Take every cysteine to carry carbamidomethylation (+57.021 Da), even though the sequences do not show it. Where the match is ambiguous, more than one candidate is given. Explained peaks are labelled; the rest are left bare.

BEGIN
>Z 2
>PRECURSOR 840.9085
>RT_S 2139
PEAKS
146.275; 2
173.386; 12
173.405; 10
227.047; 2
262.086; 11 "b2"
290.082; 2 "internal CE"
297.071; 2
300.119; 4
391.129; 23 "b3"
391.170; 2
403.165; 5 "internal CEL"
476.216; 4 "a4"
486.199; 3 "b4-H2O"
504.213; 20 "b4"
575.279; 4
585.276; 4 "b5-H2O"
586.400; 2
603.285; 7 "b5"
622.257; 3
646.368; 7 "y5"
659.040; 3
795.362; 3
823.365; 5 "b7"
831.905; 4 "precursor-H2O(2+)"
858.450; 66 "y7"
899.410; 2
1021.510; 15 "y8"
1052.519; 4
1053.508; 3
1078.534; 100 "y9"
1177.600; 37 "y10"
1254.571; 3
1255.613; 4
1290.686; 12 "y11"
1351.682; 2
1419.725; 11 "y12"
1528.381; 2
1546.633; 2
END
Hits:
1. TCELVGYPDVQMLR (99%)
PTMs: only the fixed ones
Calculated mass: 1679.8011 Da
Matched intensity: 82%
Cleavages seen: 7 of 13
Protein's organism: Ferrimicrobium acidiphilum
Neutral mass: 1679.802 Da
Residues whose order the peaks leave open: T1-C2, P8-D9, V10-R14

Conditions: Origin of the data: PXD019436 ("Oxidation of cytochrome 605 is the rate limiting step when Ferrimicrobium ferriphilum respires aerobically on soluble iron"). Sample from Ferrimicrobium acidiphilum DSM 19497. Conditions of this sample: run type: fraction series; strain: DSM 19497; material: cells; fraction: basic reverse phase fraction 10. Proteolysis: trypsin. The spectra come from Orbitrap Fusion, and fragmentation was by HCD.